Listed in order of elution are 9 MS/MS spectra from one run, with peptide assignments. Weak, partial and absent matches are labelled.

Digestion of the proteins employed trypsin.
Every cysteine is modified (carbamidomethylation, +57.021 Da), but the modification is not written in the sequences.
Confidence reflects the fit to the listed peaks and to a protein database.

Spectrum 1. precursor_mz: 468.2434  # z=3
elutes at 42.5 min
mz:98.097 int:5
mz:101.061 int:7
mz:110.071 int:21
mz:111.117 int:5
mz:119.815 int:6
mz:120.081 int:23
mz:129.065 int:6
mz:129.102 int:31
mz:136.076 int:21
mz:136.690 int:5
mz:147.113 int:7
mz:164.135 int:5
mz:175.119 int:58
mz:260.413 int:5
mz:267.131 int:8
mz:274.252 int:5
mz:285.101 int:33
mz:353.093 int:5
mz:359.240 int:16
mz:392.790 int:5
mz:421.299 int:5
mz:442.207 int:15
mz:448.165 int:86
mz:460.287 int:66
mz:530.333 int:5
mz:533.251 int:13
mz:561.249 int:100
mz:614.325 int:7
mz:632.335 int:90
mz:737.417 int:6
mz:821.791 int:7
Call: M[Oxidation]HYIPLGDTALR [0.99]
Fragment annotation:
ion	m/z
y1	175.119
y3	359.240
y4	460.287
y6	632.335
b2	285.101
b3	448.165
b4	561.249
y6-H2O	614.325
a4	533.251
H immonium	110.071
Y immonium	136.076

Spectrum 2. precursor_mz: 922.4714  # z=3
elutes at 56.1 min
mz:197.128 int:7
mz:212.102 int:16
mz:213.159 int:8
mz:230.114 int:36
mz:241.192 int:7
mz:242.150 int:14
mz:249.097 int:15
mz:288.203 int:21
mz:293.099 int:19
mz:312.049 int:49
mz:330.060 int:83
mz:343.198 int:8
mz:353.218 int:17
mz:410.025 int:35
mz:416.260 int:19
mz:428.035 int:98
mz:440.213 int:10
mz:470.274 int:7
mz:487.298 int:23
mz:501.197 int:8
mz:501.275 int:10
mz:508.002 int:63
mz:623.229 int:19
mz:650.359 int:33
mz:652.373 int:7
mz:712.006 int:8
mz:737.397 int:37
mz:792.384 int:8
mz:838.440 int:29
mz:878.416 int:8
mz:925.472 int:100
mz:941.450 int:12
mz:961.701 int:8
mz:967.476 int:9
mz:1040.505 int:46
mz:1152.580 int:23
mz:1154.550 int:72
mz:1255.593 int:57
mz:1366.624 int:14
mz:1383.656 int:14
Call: LVGTINAGEEVSVLQTNDSTSYAQIR [0.90]
Fragment annotation:
ion	m/z
y2	288.203
y3	416.260
y4	487.298
y5	650.359
y6	737.397
y7	838.440
y8	925.472
y9	1040.505
y10	1154.550
y11	1255.593
y12	1383.656
b2	213.159
y4-NH3	470.274
y12-NH3	1366.624
b4-H2O	353.218
b7-NH3	652.373
b10-NH3	967.476
b12-H2O	1152.580
int. QT-H2O	212.102
int. QT	230.114
int. LQ	242.150
int. LQT	343.198

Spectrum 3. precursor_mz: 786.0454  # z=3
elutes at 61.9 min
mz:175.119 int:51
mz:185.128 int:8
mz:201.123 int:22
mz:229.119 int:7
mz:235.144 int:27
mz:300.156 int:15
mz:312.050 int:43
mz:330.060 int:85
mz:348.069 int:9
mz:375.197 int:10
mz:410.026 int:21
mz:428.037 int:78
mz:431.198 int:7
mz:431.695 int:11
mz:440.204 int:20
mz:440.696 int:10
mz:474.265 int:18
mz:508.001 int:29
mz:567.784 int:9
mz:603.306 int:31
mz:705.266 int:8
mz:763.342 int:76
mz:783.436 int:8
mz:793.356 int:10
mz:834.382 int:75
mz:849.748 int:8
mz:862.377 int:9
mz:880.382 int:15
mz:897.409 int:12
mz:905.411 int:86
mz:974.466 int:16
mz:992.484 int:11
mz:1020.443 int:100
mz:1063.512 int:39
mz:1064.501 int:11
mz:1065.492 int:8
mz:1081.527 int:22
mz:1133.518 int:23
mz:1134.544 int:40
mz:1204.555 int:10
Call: QSSEQHLSIAAALDAACEVAER [0.99]
Fragment annotation:
ion	m/z
y1	175.119
y3	375.197
y4	474.265
y5	603.306
y6	763.342
y7	834.382
y8	905.411
y9	1020.443
y10	1133.518
y11	1204.555
b8	897.409
b10	1081.527
b7-NH3	793.356
b8-NH3	880.382
b8-H2O²⁺	440.204
b8-NH3²⁺	440.696
b9-H2O	992.484
b10-H2O	1063.512
b10-NH3	1064.501
b11-H2O	1134.544
b11-H2O²⁺	567.784
int. IA	185.128
int. LS	201.123
int. LD	229.119
int. ALD	300.156

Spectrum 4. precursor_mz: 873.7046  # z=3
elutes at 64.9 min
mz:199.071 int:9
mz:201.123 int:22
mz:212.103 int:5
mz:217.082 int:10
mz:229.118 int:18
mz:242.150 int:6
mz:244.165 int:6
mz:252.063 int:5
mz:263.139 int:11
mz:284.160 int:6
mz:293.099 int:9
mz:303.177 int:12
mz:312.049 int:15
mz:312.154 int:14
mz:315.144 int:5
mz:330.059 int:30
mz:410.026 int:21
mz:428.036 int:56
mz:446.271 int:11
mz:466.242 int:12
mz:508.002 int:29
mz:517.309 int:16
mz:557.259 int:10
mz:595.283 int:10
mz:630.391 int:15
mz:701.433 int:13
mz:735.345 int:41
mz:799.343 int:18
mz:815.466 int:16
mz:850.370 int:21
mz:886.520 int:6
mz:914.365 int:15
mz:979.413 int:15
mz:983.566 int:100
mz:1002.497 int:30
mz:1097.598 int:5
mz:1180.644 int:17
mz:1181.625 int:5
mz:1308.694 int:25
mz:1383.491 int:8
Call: DTISSALGLWQDCEEDGM[Oxidation]EYQR [0.90]
Fragment annotation:
ion	m/z
y2	303.177
y3	466.242
y4	595.283
y6	799.343
y7	914.365
b2	217.082
y6-CH4SO	735.345
y7-CH4SO	850.370
y8-CH4SO	979.413
b2-H2O	199.071
b3-H2O	312.154
b6-H2O	557.259

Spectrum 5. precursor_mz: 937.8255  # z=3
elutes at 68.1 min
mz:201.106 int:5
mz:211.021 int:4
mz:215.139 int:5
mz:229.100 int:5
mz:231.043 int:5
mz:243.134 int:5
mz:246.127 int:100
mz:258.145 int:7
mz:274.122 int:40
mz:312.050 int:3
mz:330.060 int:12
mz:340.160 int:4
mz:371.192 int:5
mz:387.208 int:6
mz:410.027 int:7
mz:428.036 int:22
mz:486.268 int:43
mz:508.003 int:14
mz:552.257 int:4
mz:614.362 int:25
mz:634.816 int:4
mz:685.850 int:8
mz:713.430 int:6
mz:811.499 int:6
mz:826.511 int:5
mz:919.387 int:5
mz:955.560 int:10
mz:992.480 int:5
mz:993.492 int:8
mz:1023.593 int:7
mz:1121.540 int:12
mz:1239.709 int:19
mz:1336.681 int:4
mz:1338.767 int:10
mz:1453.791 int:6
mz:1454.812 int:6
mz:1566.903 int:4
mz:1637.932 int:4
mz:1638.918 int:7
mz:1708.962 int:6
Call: CIIDSSGDALAAALDVGNIELVKPNQK [0.99]
Fragment annotation:
ion	m/z
y4	486.268
y5	614.362
y6	713.430
y7	826.511
y8	955.560
y11	1239.709
y12	1338.767
y13	1453.791
y14	1566.903
y15	1637.932
y16	1708.962
b2	274.122
b3	387.208
b9	919.387
y2-NH3	258.145
a2	246.127
int. IE-CO	215.139
int. IE	243.134
int. PNQ	340.160
int. DALA	371.192

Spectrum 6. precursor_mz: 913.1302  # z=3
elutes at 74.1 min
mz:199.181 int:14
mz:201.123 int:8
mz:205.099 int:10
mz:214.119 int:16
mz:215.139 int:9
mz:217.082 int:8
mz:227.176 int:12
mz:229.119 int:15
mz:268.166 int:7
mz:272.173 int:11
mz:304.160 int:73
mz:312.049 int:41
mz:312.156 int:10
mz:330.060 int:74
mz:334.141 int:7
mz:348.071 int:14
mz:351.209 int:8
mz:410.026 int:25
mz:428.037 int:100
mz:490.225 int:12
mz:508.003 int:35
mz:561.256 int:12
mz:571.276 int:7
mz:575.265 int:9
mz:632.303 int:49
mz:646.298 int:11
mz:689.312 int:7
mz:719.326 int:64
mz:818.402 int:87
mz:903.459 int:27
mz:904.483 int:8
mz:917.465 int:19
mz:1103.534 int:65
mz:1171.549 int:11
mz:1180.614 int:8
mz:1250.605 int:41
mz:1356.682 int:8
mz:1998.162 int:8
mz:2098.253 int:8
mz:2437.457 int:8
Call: LLPATAAQTQYDTLFGEVVSAAADER [0.90]
Fragment annotation:
ion	m/z
y2	304.160
y4	490.225
y5	561.256
y6	632.303
y7	719.326
y8	818.402
y9	917.465
y11	1103.534
y12	1250.605
b2	227.176
b13-H2O	1356.682
a2	199.181
int. EV-CO	201.123
int. FG	205.099
int. AAA	214.119
int. TL	215.139
int. DT	217.082
int. EV	229.119
int. FGE	334.141

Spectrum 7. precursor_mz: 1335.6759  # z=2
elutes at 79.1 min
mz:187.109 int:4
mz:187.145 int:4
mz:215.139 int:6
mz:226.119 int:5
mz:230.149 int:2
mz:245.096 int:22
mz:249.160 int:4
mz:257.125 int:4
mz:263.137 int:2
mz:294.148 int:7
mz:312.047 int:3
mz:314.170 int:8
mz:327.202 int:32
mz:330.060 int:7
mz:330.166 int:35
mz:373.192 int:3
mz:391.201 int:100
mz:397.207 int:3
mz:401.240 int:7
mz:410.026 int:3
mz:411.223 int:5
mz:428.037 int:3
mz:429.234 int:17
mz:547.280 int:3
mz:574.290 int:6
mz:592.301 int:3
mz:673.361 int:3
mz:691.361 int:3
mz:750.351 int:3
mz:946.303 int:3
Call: TLDVVYIGDYAVIQQMDELIPM[Oxidation]K [0.90]
Fragment annotation:
ion	m/z
y2	294.148
y3	391.201
b2	215.139
b3	330.166
b4	429.234
b6	691.361
y2-CH4SO	230.149
y3-CH4SO	327.202
y3-H2O	373.192
b4-H2O	411.223
b6-H2O	673.361
a2	187.145
a4	401.240
int. PM[Oxidation]	245.096
int. QQ	257.125
int. VY	263.137
int. DVV	314.170

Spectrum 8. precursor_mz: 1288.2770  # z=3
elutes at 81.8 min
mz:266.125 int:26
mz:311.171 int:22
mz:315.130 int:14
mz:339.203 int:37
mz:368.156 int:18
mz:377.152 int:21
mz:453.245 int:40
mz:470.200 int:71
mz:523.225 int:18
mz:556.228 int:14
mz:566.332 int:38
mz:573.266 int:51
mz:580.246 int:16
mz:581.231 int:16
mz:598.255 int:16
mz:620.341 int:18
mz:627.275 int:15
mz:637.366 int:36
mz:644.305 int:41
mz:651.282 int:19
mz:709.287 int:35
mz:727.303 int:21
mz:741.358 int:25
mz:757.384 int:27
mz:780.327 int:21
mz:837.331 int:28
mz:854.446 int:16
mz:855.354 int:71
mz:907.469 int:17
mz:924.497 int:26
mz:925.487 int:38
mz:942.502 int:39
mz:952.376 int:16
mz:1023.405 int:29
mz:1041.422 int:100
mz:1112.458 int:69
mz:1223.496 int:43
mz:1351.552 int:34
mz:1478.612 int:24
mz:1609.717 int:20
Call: GTFPQLNLAPVNFDALFMNYLQQQAGEGAEQHQDA [0.60] or other [0.40]
Fragment annotation:
ion	m/z
y4	470.200
y5	598.255
y6	727.303
y8	855.354
y10	1041.422
y11	1112.458
y15	1609.717
b9	942.502
y3-H2O	315.130
y5-H2O	580.246
y5-NH3	581.231
y6-H2O	709.287
y7-H2O	780.327
y10-H2O	1023.405
y12-NH3	1223.496
y13-NH3	1351.552
y14-H2O	1478.612
b7-NH3	741.358
b8-NH3	854.446
b9-H2O	924.497
b9-NH3	925.487
int. QH	266.125
int. PVN	311.171
int. PQL	339.203
int. PQLN	453.245
int. EQHQ	523.225
int. PQLNL	566.332
int. PVNFD	573.266
int. PQLNLA	637.366
int. PVNFDA	644.305

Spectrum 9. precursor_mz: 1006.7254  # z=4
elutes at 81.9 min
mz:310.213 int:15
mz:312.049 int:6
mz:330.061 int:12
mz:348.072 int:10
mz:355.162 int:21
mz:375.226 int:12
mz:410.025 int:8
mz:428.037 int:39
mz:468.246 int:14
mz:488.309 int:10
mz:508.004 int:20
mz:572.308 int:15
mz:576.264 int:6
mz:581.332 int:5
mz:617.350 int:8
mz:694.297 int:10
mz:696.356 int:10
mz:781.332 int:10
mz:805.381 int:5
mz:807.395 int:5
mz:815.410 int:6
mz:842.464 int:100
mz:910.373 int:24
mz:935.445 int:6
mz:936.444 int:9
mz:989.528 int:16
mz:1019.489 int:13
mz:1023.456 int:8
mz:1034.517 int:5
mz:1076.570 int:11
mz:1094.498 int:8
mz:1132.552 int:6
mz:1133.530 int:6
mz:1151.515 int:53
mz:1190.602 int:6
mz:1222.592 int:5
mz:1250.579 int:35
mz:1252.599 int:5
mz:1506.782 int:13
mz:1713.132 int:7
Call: DTPSGHWEIAGVPVLFDWGYFSDQENSFPQELLDK [0.90]
Fragment annotation:
ion	m/z
y3	375.226
y4	488.309
y5	617.350
y7	842.464
y8	989.528
y9	1076.570
y10	1190.602
b7	781.332
b8	910.373
b9	1023.456
b10	1094.498
b11	1151.515
b11²⁺	576.264
b12	1250.579
b22-H2O²⁺	1222.592
int. PVL	310.213
int. PQE	355.162
int. PQEL	468.246
int. PVLFD	572.308
int. PQELL	581.332
int. PSGHWE	694.297
int. PQELLD	696.356